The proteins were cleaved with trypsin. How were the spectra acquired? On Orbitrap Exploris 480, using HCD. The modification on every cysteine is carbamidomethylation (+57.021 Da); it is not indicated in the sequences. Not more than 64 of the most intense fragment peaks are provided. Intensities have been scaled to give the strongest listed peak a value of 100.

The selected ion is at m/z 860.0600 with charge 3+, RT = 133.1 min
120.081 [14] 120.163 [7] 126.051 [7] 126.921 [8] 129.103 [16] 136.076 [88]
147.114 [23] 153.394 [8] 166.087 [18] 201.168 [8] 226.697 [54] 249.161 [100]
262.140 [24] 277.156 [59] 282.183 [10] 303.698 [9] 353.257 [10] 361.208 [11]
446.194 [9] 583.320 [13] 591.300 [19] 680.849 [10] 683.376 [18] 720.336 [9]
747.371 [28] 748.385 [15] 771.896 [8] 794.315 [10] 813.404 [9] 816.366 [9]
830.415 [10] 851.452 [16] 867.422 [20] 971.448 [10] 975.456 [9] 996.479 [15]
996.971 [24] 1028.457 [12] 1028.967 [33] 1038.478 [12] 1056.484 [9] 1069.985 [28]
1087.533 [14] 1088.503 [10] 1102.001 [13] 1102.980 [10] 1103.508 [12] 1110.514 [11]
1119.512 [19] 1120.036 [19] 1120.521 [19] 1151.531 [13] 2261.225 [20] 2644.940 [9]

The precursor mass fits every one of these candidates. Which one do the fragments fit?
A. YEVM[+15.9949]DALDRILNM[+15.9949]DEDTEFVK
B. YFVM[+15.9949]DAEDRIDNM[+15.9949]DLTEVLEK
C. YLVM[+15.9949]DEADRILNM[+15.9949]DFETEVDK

Answer: C, YLVM[+15.9949]DEADRILNM[+15.9949]DFETEVDK.

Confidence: near certain
Explained peaks: 120.081 immonium F, 129.103 y1-H2O, 136.076 immonium Y, 147.114 y1, 249.161 a2, 262.140 y2, 277.156 b2, 361.208 y3, 591.300 y5, 720.336 y6, 813.404 y13++, 867.422 y7, 1028.457 y17++, 1069.985 y18-CH4SO++, 1102.001 y18++, 1151.531 y19++